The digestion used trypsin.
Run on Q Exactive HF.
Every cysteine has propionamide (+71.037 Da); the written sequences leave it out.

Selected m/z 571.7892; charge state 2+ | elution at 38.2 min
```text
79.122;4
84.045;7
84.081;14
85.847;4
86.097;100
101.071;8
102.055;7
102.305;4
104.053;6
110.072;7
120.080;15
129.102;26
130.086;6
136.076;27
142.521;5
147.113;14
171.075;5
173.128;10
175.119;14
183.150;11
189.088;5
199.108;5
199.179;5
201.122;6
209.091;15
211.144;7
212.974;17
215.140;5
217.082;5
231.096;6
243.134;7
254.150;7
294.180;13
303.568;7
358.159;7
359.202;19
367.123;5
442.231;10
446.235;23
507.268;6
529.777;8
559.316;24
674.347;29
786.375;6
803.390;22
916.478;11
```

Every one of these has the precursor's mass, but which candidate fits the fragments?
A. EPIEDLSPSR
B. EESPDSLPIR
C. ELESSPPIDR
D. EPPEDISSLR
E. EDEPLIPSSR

A fits best.

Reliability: 99%
What each peak is:
mz,ion
86.097,imm L/I
674.347,y6
559.316,y5
446.235,y4
803.390,y7
359.202,y3
209.091,b2-18
175.119,y1
916.478,y8
183.150,internal PI-28
173.128,internal LS-28
84.045,imm E-18
358.159,internal IED
211.144,internal PI
102.055,a1
243.134,internal IE
201.122,internal LS
786.375,y7-17
507.268,y9(2+)
215.140,internal IE-28
199.108,a2